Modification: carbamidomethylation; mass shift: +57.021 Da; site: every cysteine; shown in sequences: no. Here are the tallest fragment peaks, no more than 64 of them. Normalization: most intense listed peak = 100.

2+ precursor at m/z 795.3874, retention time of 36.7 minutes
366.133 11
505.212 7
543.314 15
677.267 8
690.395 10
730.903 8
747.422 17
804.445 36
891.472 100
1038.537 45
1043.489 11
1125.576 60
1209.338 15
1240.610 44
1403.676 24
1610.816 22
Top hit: SVYDSFSGGFTVPAR (confidence 99%)
Chemical formula: C72H104N18O23
Theoretical neutral mass: 1588.7522 Da
Error: +5.1 ppm
Explained intensity: 80%
Backbone bonds with an ion: 8 of 14
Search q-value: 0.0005
Peak labels:
y6 690.40
y7 747.42
y8 804.45
y9 891.47
y10 1038.54
y11 1125.58
y12 1240.61
y13 1403.68
int. YDS 366.13

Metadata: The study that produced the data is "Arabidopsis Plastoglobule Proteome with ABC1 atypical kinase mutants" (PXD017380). The sample was taken from Arabidopsis thaliana. Experimental condition: strain: Col-0; time: 2.5 weeks growth; medium: soil, 16 hour photoperiod. Proteolysis was carried out with trypsin. Instrument = Q Exactive.